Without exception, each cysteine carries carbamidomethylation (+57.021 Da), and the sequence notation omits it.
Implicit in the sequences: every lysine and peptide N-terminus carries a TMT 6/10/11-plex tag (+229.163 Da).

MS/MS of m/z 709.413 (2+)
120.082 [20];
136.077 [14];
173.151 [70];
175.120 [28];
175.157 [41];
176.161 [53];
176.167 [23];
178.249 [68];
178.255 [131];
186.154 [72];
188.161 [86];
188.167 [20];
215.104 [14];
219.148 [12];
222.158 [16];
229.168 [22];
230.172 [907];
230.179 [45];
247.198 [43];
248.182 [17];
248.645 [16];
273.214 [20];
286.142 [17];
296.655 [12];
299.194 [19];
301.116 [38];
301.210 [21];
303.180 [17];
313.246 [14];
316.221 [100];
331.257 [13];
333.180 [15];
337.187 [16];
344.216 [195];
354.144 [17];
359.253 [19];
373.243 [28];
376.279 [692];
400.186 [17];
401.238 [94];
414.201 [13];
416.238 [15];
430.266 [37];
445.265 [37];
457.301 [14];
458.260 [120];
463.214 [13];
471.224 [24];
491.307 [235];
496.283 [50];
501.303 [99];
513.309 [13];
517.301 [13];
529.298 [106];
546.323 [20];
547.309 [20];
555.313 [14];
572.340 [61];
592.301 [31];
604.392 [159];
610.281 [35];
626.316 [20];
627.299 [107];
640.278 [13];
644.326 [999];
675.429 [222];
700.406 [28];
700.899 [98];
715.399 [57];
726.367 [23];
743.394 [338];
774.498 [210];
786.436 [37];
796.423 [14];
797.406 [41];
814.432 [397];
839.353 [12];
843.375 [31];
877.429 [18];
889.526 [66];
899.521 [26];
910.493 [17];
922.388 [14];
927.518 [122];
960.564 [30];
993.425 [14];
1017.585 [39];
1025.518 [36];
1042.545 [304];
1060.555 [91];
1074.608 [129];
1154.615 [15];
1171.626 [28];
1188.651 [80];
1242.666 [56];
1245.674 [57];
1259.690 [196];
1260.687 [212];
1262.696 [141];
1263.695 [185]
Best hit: NGGADVAIDK
Certainty: confident, 99%
Lower-ranked matches: nothing close
Modifications: only the fixed ones; Calculated mass: 1416.7978 Da; Explained intensity: 72%; Protein match: Small ribosomal subunit protein bS6 (rpsF, B8G0J4); Location: 33-42; Stretches of unproven order: none
Ion assignments:
| m/z | ion |
|---|---|
| 215.104 | internal DV |
| 230.172 | whole tag |
| 286.142 | internal ADV |
| 301.116 | internal GGAD |
| 316.221 | a1 |
| 344.216 | b1 |
| 359.253 | y1-NH3 |
| 373.243 | a2 |
| 376.279 | y1 |
| 401.238 | b2 |
| 430.266 | a3 |
| 445.265 | y6 2+ |
| 458.260 | b3 |
| 491.307 | y2 |
| 501.303 | a4 |
| 529.298 | b4 |
| 604.392 | y3 |
| 626.316 | b5-H2O |
| 627.299 | b5-NH3 |
| 644.326 | b5 |
| 675.429 | y4 |
| 700.406 | precursor-H2O 2+ |
| 700.899 | precursor-NH3 2+ |
| 715.399 | a6 |
| 726.367 | b6-NH3 |
| 743.394 | b6 |
| 774.498 | y5 |
| 786.436 | a7 |
| 796.423 | b7-H2O |
| 797.406 | b7-NH3 |
| 814.432 | b7 |
| 889.526 | y6 |
| 899.521 | a8 |
| 910.493 | b8-NH3 |
| 927.518 | b8 |
| 960.564 | y7 |
| 1017.585 | y8 |
| 1025.518 | b9-NH3 |
| 1042.545 | b9 |
| 1074.608 | y9 |

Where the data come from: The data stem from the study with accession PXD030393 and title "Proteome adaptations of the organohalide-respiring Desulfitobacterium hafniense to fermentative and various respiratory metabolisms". The sample was taken from Desulfitobacterium hafniense DCB-2. Sample details: strain: DCB-2; material: cells; extract: OFF-Gel peptide fraction; fraction: 01. Protease for the digest: trypsin. Spectra from Orbitrap Fusion Lumos, fragmentation method HCD.